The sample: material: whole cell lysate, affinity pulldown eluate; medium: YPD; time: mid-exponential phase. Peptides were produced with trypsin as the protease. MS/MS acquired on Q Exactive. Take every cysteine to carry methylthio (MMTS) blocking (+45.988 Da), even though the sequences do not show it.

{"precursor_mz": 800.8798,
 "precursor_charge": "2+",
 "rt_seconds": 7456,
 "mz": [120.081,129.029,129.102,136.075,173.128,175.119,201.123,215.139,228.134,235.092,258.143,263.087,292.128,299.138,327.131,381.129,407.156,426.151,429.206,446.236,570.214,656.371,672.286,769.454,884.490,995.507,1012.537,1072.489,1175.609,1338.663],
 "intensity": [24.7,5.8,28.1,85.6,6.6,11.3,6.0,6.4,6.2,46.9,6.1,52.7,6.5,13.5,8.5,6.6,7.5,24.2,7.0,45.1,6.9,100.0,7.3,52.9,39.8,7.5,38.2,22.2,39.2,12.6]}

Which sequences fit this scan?
CIYYQDLPLPSSR - 99%

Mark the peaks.
175.119 = y1, 446.236 = y4, 656.371 = y6, 769.454 = y7, 884.490 = y8, 1012.537 = y9, 1175.609 = y10, 1338.663 = y11, 263.087 = b2, 426.151 = b3, 429.206 = y4-NH3, 995.507 = y9-NH3, 235.092 = a2, 292.128 = internal YQ, 299.138 = internal YY-CO, 327.131 = internal YY, 407.156 = internal YQD, 570.214 = internal YYQD, 136.075 = imm Y

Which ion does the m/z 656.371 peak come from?
The signal at m/z 656.371 corresponds to y6, namely the last 6 residues (PLPSSR), charge 1+.

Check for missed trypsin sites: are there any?
None.

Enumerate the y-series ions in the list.
y1, y4, y6, y7, y8, y9, y10 and y11.

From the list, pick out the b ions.
b2 and b3.